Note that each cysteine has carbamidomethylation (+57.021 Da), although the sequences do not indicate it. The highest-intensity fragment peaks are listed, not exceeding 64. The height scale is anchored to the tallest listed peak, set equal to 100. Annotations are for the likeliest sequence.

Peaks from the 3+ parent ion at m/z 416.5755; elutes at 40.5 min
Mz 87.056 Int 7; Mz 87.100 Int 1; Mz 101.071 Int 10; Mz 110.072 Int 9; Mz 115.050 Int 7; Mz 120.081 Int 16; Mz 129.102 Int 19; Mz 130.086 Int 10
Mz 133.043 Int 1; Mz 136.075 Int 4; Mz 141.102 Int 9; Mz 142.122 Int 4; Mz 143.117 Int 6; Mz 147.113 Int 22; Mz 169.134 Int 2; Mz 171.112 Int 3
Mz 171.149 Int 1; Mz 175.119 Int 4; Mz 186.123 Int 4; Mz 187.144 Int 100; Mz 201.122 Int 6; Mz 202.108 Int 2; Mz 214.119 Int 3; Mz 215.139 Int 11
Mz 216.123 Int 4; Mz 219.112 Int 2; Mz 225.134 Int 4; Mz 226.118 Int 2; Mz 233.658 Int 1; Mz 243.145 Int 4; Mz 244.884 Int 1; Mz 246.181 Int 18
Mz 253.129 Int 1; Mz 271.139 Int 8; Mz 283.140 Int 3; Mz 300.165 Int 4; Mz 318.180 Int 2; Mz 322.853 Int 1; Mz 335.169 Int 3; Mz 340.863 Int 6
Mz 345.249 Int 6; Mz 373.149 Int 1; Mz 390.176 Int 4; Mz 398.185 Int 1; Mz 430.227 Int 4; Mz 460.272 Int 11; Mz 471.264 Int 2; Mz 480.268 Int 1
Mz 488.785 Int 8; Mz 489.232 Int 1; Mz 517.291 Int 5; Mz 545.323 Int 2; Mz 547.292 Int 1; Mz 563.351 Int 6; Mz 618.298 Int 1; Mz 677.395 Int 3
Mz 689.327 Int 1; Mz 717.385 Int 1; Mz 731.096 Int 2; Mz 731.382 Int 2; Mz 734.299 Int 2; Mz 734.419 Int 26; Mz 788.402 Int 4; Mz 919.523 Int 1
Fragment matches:
147.113	y1
246.181	y2
345.249	y3
563.351	y5
677.395	y6
734.419	y7
488.785	y8^2
517.291	y9^2
215.139	b2
129.102	y1-H2O
130.086	y1-NH3
717.385	y7-NH3
480.268	y8-NH3^2
187.144	a2
143.117	int. LG-CO
171.112	int. LG
219.112	int. FA
300.165	int. GK[GG]
318.180	int. FAV
390.176	int. GNFA
87.056	N immonium
120.081	F immonium
Proposed peptide: TLGK[GG]GNFAVVK, probability 65%; or TIGK[GG]GNFAVVK, probability 30%
Measured neutral mass: 1246.705 Da

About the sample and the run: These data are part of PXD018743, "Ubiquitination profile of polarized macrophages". In terms of species, the sample is from Mus musculus. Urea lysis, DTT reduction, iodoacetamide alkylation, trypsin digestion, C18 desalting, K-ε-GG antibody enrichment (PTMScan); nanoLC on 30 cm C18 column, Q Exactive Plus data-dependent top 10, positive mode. Sample details: material: macrophages; treatment: interleukin-4; extract: K-ε-GG ubiquitin remnant peptide enrichment. Proteins were digested with trypsin. Fragmentation by HCD.